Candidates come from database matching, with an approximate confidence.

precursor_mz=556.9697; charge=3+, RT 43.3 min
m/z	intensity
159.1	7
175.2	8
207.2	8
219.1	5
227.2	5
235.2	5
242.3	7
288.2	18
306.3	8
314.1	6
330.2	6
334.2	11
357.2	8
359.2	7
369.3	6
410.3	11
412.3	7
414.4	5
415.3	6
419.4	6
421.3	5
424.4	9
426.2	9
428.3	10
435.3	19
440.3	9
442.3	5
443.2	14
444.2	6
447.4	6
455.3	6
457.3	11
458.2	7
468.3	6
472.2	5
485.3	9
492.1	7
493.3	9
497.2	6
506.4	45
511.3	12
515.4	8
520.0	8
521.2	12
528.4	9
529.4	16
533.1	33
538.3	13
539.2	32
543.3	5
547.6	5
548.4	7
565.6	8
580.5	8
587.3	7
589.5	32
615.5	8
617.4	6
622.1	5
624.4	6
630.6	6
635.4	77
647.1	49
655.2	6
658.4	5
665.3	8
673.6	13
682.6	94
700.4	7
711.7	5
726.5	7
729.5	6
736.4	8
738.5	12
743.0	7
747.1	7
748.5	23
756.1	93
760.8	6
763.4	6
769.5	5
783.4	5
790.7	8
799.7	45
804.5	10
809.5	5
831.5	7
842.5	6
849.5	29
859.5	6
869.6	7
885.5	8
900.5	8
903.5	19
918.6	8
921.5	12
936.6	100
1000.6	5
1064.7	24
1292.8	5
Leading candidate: ASFADLKSTIEAFLR
Probability correct: 99%
Mods: none | Formula: C76H121N19O23 | Monoisotopic mass: 1667.8883 Da | Precursor error: -0.6 ppm | Intensity explained: 57% | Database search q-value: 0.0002 | Precursor neutral mass: 1667.887 Da | Order not shown by the fragments: none
Identified fragments:
159.1: b2+
175.2: y1+
288.2: y2+
306.3: b3+
359.2: b4-H2O+
435.3: y3+
506.4: y4+
533.1: y9++
587.3: b6-H2O+
589.5: y10++
617.4: y5-H2O+
635.4: y5+
647.1: y11++
673.6: y12-H2O++
682.6: y12++
748.5: y6+
756.1: y13++
799.7: y14++
831.5: y7-H2O+
849.5: y7+
903.5: b9-H2O+
921.5: b9+
936.6: y8+
1064.7: y9+
1292.8: y11+

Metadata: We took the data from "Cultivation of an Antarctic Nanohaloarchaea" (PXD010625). Experimental condition: run type: fraction series; organism: Candidatus Nanohaloarchaeum antarcticus with Halorubrum lacusprofundi (enrichment co-culture); material: cells (whole cell protein extract); extract: SDS-PAGE gel slice, in-gel trypsin digest; fraction: gel slice below 52 kDa. Protease for the digest: trypsin. Instrument: Orbitrap Fusion Lumos. The fragment scans are low resolution (about ±0.5 m/z).